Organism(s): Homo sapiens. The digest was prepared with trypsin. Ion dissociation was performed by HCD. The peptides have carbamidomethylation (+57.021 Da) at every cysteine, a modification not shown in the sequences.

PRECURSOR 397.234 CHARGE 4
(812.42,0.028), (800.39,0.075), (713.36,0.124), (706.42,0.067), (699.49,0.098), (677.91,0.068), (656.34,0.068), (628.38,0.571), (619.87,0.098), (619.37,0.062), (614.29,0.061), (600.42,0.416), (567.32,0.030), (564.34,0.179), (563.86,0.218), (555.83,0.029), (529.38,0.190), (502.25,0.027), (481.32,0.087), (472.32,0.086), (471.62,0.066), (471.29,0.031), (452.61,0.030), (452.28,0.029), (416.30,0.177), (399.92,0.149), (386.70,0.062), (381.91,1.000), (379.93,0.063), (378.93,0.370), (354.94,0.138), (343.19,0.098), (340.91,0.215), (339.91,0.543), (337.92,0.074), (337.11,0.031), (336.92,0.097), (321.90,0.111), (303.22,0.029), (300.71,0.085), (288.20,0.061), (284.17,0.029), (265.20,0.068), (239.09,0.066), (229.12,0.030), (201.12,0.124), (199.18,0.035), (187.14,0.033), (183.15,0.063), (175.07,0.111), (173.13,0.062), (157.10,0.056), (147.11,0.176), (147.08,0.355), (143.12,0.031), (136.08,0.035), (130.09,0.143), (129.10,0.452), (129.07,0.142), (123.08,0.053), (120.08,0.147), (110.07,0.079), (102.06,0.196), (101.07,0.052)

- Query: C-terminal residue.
  Lysine [K].

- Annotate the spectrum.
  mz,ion
147.11,y(1)
303.22,y(2)
416.30,y(3)
529.38,y(4)
265.20,y(4)++
600.42,y(5)
300.71,y(5)++
699.49,y(6)
563.86,y(10)++
628.38,y(11)++
677.91,y(12)++
452.28,y(12)+++
706.42,y(13)++
471.29,y(13)+++
175.07,b(2)
129.10,y(1)-H2O
130.09,y(1)-NH3
619.87,y(11)-NH3++
147.08,a(2)
102.06,Imm-E
452.61,y(12)+++ isotope

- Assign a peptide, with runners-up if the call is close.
  SSGVEGRDVVALIRK
Match confidence: 0.99

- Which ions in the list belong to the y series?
  y1, y2, y3, y4, y5, y6, y10, y11, y12 and y13.